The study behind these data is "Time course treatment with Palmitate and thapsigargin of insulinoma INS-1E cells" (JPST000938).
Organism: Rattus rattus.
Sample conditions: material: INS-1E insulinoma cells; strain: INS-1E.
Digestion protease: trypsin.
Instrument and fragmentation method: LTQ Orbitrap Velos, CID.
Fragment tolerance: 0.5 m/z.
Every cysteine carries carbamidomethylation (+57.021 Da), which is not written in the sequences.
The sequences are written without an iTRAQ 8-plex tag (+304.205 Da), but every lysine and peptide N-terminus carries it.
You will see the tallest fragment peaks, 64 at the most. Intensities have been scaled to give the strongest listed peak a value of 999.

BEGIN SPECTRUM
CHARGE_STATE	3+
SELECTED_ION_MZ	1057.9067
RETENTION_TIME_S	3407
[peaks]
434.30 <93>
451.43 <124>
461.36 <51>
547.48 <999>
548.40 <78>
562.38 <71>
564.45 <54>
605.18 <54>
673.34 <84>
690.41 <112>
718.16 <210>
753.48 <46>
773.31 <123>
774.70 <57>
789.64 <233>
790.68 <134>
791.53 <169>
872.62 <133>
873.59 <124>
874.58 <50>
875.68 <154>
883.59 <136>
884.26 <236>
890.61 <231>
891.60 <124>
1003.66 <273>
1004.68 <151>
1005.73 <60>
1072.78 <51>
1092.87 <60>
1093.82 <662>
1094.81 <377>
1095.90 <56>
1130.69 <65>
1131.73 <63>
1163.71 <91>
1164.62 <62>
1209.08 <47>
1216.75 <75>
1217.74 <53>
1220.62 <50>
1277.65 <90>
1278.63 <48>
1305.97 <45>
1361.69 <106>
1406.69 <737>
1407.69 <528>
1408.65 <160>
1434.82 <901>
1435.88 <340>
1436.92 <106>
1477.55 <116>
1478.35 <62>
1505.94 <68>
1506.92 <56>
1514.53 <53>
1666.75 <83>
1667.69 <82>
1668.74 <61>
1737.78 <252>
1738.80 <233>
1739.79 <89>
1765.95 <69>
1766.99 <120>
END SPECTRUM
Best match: EQGATVLCGGEPYAPEDPKLK (0.99)
Elemental formula: C119[13C]21H227N34[15N]3O43S; Error: -2.1 ppm; Bonds covered: 15 of 20; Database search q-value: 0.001; From protein: 4-trimethylaminobutyraldehyde dehydrogenase (Aldh9a1, Q9JLJ3); Residues: 348-368; Neutral mass: 3170.698 Da; Stretches of unproven order: G3-A4, G10-E11, P12-Y13, P15-E16, P18-K19
Assigned peaks: b1 at 434.30 | y1 at 451.43 | y4++ or y2-NH3 at 547.48 | b2 at 562.38 | y2 at 564.45 | y5++ at 605.18 | b4-NH3 at 673.34 | b4 at 690.41 | y8++ at 753.48 | b5 at 791.53 | b6-H2O at 872.62 | y10++ at 883.59 | b6 at 890.61 | b6 isotope at 891.60 | b7 at 1003.66 | b7 isotope at 1004.68 | y4 at 1093.82 | y4 isotope at 1094.81 | b8 at 1163.71 | b8 isotope at 1164.62 | b9 at 1220.62 | b10 or y18++ at 1277.65 | y19++ at 1305.97 | b11 at 1406.69 | b11 isotope at 1407.69 | y7 at 1434.82 | y7 isotope at 1435.88 | y8 at 1505.94 | y8 isotope at 1506.92 | b13 at 1666.75 | b13 isotope at 1667.69 | b14 at 1737.78 | b14 isotope at 1738.80 | y10 at 1765.95